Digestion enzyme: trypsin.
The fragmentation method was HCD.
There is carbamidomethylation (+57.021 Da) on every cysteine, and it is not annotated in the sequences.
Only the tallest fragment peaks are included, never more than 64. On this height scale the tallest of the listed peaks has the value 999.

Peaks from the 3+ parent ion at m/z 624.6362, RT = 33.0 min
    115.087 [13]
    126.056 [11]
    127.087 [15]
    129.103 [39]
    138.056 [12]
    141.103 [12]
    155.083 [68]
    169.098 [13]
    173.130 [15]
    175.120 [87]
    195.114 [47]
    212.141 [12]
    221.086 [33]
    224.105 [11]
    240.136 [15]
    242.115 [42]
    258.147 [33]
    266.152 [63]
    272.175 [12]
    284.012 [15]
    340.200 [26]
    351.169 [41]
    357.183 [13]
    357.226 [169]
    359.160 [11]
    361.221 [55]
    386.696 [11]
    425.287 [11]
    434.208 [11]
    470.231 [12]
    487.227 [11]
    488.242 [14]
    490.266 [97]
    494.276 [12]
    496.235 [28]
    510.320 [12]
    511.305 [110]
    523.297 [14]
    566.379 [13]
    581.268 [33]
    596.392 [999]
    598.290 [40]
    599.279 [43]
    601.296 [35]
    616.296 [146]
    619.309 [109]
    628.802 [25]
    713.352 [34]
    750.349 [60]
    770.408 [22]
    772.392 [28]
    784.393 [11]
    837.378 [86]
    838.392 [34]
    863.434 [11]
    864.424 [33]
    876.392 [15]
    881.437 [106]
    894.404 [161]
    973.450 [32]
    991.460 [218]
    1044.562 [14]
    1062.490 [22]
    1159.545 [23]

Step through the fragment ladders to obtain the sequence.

Precursor m/z 624.6362, charge 3+, neutral mass 1870.887 Da.

Start at 19.018 (water plus a proton) and follow the y series from the C-terminus:
y1 175.120: +156.102 = R
y3 361.221: +186.101 = a mass that would fit S + V
y4 490.266: +129.045 = E
y5 619.309: +129.043 = E
y6 750.349: +131.040 = M
y7 837.378: +87.029 = S
y8 894.404: +57.026 = G
y9 991.460: +97.056 = P
y10 1062.490: +71.030 = A
y11 1159.545: +97.055 = P
From the last y ion up to MH+: 712.35 = an unassigned stretch

The b ions, taken from the N-terminus, build up from a proton (1.007):
b2 258.147: +257.140 = a mass that would fit E + K, or R + T
b4 488.242: +230.095 = a mass that would fit E + T, or M + V
b5 616.296: +128.054 = Q
b6 713.352: +97.056 = P
b8 881.437: +168.085 = a mass that would fit A + P

The steps fix [gap 257.140][gap 230.095]QPPAPGSMEE[gap 186.101]R, where a mass stands for residues that they leave open.

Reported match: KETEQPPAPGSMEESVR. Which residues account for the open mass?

Gap 257.140 -> KE (257.138)
Gap 230.095 -> TE (230.090)
Gap 186.101 -> SV (186.100)
Total: 1870.873 Da calculated, 1870.887 Da from the precursor.

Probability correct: 99%
What each peak is: 991.46 (y9), 894.40 (y8), 616.30 (b5), 619.31 (y5), 881.44 (b8), 490.27 (y4), 175.12 (y1), 837.38 (y7), 155.08 (PG internal), 266.15 (PPA internal), 750.35 (y6), 361.22 (y3), 195.11 (PP internal), 599.28 (b5-NH3), 242.12 (PGS internal), 598.29 (b5-H2O), 601.30 (y5-H2O), 713.35 (b6), 864.42 (b8-NH3), 258.15 (b2), 973.45 (y9-H2O), 496.24 (y9++), 628.80 (y12++), 1159.55 (y11), 1062.49 (y10), 240.14 (b2-H2O), 876.39 (y8-H2O), 127.09 (PG-CO internal), 488.24 (b4), 357.18 (b6++), 169.10 (PA internal), 141.10 (PA-CO internal), 470.23 (b4-H2O), 863.43 (b8-H2O), 224.11 (PGS-H2O internal), 487.23 (y9-H2O++), 359.16 (TEQ internal)